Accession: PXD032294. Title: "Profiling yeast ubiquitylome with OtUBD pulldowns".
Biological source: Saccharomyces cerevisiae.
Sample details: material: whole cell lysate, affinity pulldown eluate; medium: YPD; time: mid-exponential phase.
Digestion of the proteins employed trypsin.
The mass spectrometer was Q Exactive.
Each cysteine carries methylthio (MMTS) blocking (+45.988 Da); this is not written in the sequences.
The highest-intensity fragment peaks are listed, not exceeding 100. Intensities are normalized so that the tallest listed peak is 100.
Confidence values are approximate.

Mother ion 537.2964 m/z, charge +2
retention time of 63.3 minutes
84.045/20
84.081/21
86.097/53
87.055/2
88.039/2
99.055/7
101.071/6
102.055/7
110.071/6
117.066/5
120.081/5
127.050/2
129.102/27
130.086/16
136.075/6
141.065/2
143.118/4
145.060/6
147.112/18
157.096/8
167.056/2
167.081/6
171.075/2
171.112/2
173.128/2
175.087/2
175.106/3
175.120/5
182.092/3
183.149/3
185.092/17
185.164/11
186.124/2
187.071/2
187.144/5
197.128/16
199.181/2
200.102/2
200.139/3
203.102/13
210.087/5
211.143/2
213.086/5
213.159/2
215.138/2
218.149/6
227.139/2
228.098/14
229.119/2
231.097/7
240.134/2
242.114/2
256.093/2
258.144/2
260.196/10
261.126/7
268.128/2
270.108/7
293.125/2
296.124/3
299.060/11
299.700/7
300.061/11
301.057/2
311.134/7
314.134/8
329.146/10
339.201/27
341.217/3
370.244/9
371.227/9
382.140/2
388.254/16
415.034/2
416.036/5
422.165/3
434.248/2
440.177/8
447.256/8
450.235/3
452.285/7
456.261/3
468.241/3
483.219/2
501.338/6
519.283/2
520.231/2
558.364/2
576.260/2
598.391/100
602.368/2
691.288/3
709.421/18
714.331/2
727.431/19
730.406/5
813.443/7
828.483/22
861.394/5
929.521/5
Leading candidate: GSTTEPIQLK (prob. 0.99)
Modified residues: none | Formula: C46H80N12O17 | Matched intensity: 67% | Cleavages seen: 8 of 9 | Observed mass: 1072.578 Da
Interpreted peaks: 147.112 is y1; 260.196 is y2; 388.254 is y3; 501.338 is y4; 598.391 is y5; 299.700 is y5++; 727.431 is y6; 828.483 is y7; 929.521 is y8; 145.060 is b2; 129.102 is y1-H2O; 130.086 is y1-NH3; 370.244 is y3-H2O; 371.227 is y3-NH3; 709.421 is y6-H2O; 456.261 is y8-H2O++; 127.050 is b2-H2O; 228.098 is b3-H2O; 329.146 is b4-H2O; 117.066 is a2; 175.106 is int TT-CO; 183.149 is int PI-CO; 185.092 is int TT-H2O; 203.102 is int TT; 211.143 is int PI; 213.086 is int TE-H2O; 231.097 is int TE; 339.201 is int PIQ; 452.285 is int PIQL; 468.241 is int EPIQ; 84.045 is Imm-E-H2O; 84.081 is Imm-K-NH3; 86.097 is Imm-L/I; 101.071 is Imm-Q; 102.055 is Imm-E